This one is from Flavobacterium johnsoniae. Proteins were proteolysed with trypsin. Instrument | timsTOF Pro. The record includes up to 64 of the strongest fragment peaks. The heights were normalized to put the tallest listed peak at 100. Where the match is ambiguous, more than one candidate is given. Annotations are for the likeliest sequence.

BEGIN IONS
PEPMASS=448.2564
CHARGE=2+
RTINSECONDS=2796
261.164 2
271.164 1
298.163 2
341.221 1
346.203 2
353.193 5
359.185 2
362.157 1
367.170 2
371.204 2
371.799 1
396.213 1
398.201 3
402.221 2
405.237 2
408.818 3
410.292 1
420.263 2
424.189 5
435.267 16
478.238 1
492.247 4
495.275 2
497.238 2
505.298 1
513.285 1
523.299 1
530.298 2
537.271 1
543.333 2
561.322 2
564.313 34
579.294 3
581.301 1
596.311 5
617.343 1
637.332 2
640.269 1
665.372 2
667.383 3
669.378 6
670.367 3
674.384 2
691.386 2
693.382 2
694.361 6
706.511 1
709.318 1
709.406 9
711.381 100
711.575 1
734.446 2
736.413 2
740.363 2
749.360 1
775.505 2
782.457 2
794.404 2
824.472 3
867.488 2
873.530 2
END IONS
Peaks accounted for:
mz,ion
435.27,y3 +FLR
564.31,y4 +E
711.38,y5 +F
824.47,y6 +L
693.38,y5-H2O
694.36,y5-NH3
424.19,int. FEF
537.27,int. LFEF
Proposed peptides:
* ALFEFLR | 0.99
Formula: C44H66N10O10
Calculated monoisotopic mass: 894.4963 Da
Bond coverage: 4 of 6
Protein: ADP-dependent (S)-NAD(P)H-hydrate dehydratase (nnrD, A0A1J7BSB6)
Position in protein: 116-122
Order not shown by the fragments: F5-R7